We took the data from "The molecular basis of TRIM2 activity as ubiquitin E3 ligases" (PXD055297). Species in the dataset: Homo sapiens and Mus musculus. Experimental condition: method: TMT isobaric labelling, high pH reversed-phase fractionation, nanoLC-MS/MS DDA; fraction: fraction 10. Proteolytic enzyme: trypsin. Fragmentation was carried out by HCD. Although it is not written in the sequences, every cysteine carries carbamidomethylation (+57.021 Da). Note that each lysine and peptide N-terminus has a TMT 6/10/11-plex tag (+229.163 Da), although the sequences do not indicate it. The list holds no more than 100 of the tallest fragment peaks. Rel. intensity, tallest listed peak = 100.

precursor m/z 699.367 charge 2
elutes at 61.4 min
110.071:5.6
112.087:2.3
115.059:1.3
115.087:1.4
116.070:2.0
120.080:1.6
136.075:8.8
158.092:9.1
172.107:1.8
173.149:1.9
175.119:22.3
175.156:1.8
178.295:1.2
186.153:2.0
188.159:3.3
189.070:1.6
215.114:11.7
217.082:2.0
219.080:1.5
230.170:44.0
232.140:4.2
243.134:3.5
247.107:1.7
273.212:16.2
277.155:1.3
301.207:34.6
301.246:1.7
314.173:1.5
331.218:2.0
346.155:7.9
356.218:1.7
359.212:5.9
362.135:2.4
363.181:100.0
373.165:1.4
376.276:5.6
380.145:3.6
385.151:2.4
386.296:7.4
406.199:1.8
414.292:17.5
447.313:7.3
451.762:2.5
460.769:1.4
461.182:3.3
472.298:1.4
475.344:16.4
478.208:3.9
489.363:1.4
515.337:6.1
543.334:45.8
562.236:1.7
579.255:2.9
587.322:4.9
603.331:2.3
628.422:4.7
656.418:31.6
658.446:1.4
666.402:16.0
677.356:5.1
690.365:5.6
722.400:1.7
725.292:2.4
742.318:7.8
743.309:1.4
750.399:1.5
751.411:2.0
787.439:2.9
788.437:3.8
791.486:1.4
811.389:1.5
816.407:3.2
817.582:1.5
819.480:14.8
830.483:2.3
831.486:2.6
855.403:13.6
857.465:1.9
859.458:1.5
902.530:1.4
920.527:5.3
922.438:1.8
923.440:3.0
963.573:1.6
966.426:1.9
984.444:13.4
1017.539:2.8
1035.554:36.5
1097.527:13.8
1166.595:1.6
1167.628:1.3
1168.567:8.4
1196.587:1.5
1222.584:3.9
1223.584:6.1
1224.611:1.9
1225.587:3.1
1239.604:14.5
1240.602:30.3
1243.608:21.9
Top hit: AIEIYTDMGR
Match confidence: very high
Formula: C58[13C]4H101N14[15N]O19S
Matched intensity: 69%
Backbone bonds with an ion: 9 of 9
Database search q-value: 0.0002
Labelled peaks: {"y1": 175.119, "y2": 232.140, "y3": 363.181, "y4": 478.208, "y5": 579.255, "y6": 742.318, "y7": 855.403, "y8": 984.444, "y9": 1097.527, "b1": 301.207, "b2": 414.292, "b3": 543.334, "b4": 656.418, "b5": 819.480, "b6": 920.527, "b7": 1035.554, "b8": 1166.595, "y1-17": 158.092, "y2-17": 215.114, "y3-17": 346.155, "y4-17": 461.182, "y6-17": 725.292, "y8-18": 966.426, "b7-18": 1017.539, "a1": 273.212, "a2": 386.296, "a3": 515.337, "a4": 628.422, "a5": 791.486, "parent-18^2": 690.365, "int. MG": 189.070, "int. TD": 217.082, "int. IE": 243.134, "int. IY": 277.155, "int. IEI": 356.218, "int. YTD-18": 362.135, "int. YTD": 380.145, "int. EIY": 406.199, "imm(R-17)": 112.087, "imm(Y)": 136.075, "intact tag": 230.170}